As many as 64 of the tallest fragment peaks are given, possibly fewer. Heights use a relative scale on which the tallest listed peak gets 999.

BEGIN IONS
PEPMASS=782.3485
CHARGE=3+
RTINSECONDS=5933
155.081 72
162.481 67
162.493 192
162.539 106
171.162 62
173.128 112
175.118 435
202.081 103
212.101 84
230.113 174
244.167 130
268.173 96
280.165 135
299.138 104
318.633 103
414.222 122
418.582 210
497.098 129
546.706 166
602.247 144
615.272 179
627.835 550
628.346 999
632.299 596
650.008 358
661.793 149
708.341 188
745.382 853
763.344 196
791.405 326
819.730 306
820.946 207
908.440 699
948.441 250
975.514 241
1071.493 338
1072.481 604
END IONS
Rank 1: SNEYHLEDNTAYYLNDLDR (confidence 0.90)
Elemental formula: C101H145N27O38; Precursor error: -0.3 ppm; Bond coverage: 7 of 18; Protein match: Guanine nucleotide-binding protein G(Z) subunit alpha (LOC113054141, A0A6P6KSK8); Residues: 144-162; Measured neutral mass: 2344.024 Da
Marked peaks: y1+ = 175.118, y5+ = 632.299, y6+ = 745.382, y7+ = 908.440, y8+ = 1071.493, y17++ = 1072.481, b2+ = 202.081, b10++ = 602.247, y5-NH3+ = 615.272

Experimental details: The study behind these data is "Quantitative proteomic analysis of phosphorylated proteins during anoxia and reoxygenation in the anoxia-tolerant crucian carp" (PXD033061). Taxonomy: Carassius carassius. Sample details: material: brain; extract: phosphopeptides (TiO2 enrichment). Proteolysis: trypsin. Mass spectrometer used: Q Exactive.